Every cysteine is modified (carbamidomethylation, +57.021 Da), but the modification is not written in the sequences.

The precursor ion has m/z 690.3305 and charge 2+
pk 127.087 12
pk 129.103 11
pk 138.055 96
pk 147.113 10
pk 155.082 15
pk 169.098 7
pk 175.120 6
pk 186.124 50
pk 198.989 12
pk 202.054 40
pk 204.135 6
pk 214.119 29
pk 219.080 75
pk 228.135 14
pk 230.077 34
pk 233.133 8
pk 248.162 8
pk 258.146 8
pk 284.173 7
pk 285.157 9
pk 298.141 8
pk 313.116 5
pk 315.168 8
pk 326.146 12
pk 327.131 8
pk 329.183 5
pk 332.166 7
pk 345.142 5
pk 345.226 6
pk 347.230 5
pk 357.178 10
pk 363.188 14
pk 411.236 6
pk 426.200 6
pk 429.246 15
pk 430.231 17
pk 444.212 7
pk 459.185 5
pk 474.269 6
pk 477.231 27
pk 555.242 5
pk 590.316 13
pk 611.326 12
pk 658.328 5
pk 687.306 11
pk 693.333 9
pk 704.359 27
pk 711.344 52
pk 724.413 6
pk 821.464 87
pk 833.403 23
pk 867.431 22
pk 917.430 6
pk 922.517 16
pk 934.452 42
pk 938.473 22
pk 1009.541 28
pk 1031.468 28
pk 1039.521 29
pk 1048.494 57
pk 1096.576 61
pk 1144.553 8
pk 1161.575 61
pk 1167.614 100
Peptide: AM(+15.99)INTENLNSEK - very high
Mods: oxidation on M2
Elemental formula: C55H94N16O23S
Calculated monoisotopic mass: 1378.6398 Da
Error: +4.8 ppm
Share of listed intensity explained: 35%
Bond coverage: 9 of 11
Labelled peaks:
y1-H2O: 129.103
y1: 147.113
b2-CH4SO: 155.082
b2: 219.080
y2-H2O: 258.146
int. LNS: 315.168
int. NTE-H2O: 327.131
int. INT: 329.183
b3: 332.166
int. NTE: 345.142
int. ENL: 357.178
y3: 363.188
int. LNSE: 444.212
int. NTEN: 459.185
y4: 477.231
y5: 590.316
p-CH4SO 2+: 658.328
y6: 704.359
y7: 833.403
y8-NH3: 917.430
y8: 934.452
y9-NH3: 1031.468
y9: 1048.494
y10-NH3: 1144.553
y10: 1161.575
Likely co-fragmented peptide: NVASSTPLHEAVR (2+, m/z 690.87): y1 175.120, b2 214.119, b3 285.157, y3 345.226, y4 474.269, y5 611.326, y6 724.413, y7 821.464, y8 922.517, y9 1009.541, y10 1096.576, y11 1167.614

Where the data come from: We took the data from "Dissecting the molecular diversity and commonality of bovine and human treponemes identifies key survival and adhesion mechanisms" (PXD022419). The sample: organism: Treponema phagedenis; material: cell pellet. Peptides were produced with trypsin as the protease. Mass spectrometer: Q Exactive.